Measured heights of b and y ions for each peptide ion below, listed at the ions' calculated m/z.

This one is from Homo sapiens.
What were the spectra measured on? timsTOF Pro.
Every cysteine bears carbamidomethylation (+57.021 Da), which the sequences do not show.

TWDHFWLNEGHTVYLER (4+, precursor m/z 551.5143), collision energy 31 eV
```
[304.162 36] "y2";
[417.246 60] "y3";
[459.246 50] "y7++";
[540.220 40] "b4";
[552.278 38] "y9++";
[580.309 33] "y4";
[609.299 61] "y10++";
[615.272 27] "b9++";
[665.841 33] "y11++";
[679.377 100] "y5";
[687.289 75] "b5";
[712.313 17] "b11++";
[758.881 30] "y12++";
[762.836 32] "b12++";
[780.425 43] "y6";
[812.371 18] "b13++";
[832.415 31] "y13++";
[873.368 19] "b6";
[917.484 40] "y7";
[974.505 33] "y8";
[986.452 13] "b7";
[1100.495 19] "b8";
[1103.548 32] "y9";
[1217.591 24] "y10";
[1516.754 24] "y12"
```

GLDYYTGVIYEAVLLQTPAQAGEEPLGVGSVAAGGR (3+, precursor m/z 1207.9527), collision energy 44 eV
```
[286.140 31] "b3";
[289.162 33] "y3";
[360.199 29] "y4";
[431.236 42] "y5";
[449.203 15] "b4";
[520.796 100] "y12++";
[530.305 26] "y6";
[612.266 28] "b5";
[617.337 25] "y7";
[649.839 46] "y14++";
[674.358 66] "y8";
[678.349 45] "y15++";
[713.314 46] "b6";
[713.868 35] "y16++";
[770.336 40] "b7";
[773.426 28] "y9";
[777.897 42] "y17++";
[830.448 18] "y10";
[861.942 48] "y19++";
[869.404 21] "b8";
[912.466 67] "y20++";
[943.532 37] "y11";
[976.495 13] "y21++";
[982.488 36] "b9";
[1033.037 76] "y22++";
[1040.585 60] "y12";
[1089.579 35] "y23++";
[1139.114 28] "y24++";
[1145.551 21] "b10";
[1169.627 29] "y13";
[1174.632 21] "y25++";
[1239.153 41] "y26++";
[1274.594 31] "b11";
[1298.670 19] "y14";
[1320.685 39] "y27++";
[1345.631 18] "b12";
[1355.691 34] "y15";
[1426.729 25] "y16";
[1444.699 37] "b13";
[1455.272 31] "y30++";
[1557.784 19] "b14";
[1670.868 20] "b15"
```

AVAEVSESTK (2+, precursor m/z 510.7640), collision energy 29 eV
```
[335.193 32] "y3";
[464.235 37] "y4";
[551.267 100] "y5";
[650.336 40] "y6";
[779.378 36] "y7";
[850.415 74] "y8";
[949.484 15] "y9"
```

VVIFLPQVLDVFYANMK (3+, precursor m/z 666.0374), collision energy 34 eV
```
[312.228 41] "b3";
[459.297 27] "b4";
[463.233 38] "y4";
[494.234 49] "y8++";
[572.381 32] "b5";
[626.297 80] "y5";
[712.866 64] "y12++";
[773.365 76] "y6";
[797.492 37] "b7";
[872.433 38] "y7";
[987.460 100] "y8";
[1100.544 36] "y9";
[1199.613 25] "y10"
```